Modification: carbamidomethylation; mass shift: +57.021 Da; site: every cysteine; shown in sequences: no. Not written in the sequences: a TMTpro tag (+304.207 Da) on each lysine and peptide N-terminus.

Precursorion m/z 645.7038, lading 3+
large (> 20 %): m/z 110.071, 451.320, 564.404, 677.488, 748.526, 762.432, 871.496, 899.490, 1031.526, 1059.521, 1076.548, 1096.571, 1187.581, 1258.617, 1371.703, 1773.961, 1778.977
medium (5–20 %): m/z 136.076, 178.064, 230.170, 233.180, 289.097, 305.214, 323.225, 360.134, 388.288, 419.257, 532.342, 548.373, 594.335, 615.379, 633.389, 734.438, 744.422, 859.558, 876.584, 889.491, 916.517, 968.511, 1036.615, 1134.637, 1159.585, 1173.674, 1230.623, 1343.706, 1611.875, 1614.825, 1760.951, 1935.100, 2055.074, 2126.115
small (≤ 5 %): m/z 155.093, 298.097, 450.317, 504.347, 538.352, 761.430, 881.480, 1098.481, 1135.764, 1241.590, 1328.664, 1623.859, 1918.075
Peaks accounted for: 451.320 y1, 564.404 y2, 677.488 y3, 748.526 y4, 876.584 y5, 1036.615 y6, 1173.674 y7, 419.257 b1, 532.342 b2, 633.389 b3, 762.432 b4, 899.490 b5, 1059.521 b6, 1187.581 b7, 1258.617 b8, 1371.703 b9, 859.558 y5-NH3, 615.379 b3-H2O, 744.422 b4-H2O, 881.480 b5-H2O, 1241.590 b8-NH3, 504.347 a2, 734.438 a4, 871.496 a5, 1031.526 a6, 1159.585 a7, 1230.623 a8, 1343.706 a9, 1935.100 precursor, 289.097 int. CQ, 298.097 int. HC, 360.134 int. CQA, 110.071 Imm-H, 305.214 intact tag
Potential peptides:
* NITEHCQALIK	0.99
Chemical formula: C72[13C]14H145N19[15N]4O24S
Explained intensity: 78%
Bonds covered: 10 of 10
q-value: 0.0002

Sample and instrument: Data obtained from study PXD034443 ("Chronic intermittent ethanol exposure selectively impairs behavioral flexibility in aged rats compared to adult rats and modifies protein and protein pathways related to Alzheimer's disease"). This sample is of Rattus norvegicus origin. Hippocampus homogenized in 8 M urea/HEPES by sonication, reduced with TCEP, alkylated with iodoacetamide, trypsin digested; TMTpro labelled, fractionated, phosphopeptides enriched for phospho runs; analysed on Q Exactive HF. Sample conditions: material: hippocampus; time: young adult (8 weeks old at start); tmt mix: ethanol gavage and water gavage rats; fraction: 5. The protein sample was treated with trypsin for digestion. Instrument | Q Exactive HF.